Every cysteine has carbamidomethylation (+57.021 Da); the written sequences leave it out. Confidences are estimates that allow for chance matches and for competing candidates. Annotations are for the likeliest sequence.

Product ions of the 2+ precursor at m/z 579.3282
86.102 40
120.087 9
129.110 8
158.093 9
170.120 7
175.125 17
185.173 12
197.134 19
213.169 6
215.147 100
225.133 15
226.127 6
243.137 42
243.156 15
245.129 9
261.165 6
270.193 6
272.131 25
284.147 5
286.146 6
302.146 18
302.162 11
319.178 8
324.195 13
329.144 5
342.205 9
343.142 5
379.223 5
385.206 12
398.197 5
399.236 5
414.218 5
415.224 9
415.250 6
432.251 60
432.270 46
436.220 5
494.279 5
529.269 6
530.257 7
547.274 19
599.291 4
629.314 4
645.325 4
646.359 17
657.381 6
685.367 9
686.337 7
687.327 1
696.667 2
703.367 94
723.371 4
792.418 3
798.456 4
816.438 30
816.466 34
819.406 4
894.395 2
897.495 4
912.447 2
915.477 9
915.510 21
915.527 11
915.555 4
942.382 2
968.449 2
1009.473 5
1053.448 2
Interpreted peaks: 158.093 y(1)-NH3 | 175.125 y(1) | 215.147 a(2) | 225.133 b(2)-H2O | 243.137 b(2) | 245.129 y(2)-NH3 | 272.131 internal GVD | 286.146 internal DLG | 302.146 y(3)-NH3 | 319.178 y(3) | 324.195 b(3)-H2O | 342.205 b(3) | 385.206 internal IGVD | 415.224 y(4)-NH3 | 432.251 y(4) | 494.279 b(5)-H2O | 529.269 y(5)-H2O | 530.257 y(5)-NH3 | 547.274 y(5) | 629.314 y(6)-NH3 | 646.359 y(6) | 685.367 y(7)-H2O | 686.337 y(7)-NH3 | 703.367 y(7) | 798.456 y(8)-H2O | 816.466 y(8) | 897.495 y(9)-H2O | 915.527 y(9)
Sequences that fit:
1) EIVIGVDLGSR - tentative, 50%
2) EIVIGVDIGSR - tentative, 50%
I/L variants: identical fragment masses.
Observed mass: 1156.642 Da

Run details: Digestion of the proteins employed trypsin.